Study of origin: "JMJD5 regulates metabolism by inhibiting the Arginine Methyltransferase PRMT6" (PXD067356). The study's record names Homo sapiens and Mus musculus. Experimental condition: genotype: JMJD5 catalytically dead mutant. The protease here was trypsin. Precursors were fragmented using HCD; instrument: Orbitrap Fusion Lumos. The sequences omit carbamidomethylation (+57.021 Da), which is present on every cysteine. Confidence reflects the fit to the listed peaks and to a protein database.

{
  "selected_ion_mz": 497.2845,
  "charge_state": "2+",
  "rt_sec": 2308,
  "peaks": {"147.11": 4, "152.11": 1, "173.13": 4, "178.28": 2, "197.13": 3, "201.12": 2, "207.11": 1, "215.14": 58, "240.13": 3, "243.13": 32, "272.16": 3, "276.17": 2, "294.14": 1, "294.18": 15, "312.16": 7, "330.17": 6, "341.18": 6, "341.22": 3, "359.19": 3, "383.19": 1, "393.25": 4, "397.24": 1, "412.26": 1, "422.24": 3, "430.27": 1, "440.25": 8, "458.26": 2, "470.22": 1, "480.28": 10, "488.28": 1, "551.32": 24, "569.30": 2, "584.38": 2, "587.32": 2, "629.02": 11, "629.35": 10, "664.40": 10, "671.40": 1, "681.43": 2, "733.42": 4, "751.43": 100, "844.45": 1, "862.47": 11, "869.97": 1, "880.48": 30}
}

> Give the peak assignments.
y(1): 147.11
y(2): 294.18
y(3): 393.25
y(4): 480.28
y(5): 551.32
y(6): 664.40
y(7): 751.43
y(8): 880.48
b(2): 243.13
b(3): 330.17
y(2)-H2O: 276.17
y(7)-H2O: 733.42
y(8)-H2O: 862.47
b(3)-H2O: 312.16
a(2): 215.14
p-H2O²⁺: 488.28
int. SI-CO: 173.13
int. SI: 201.12
int. SIA: 272.16
int. SIAS: 359.19

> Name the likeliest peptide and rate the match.
LESIASVFK, probability 0.99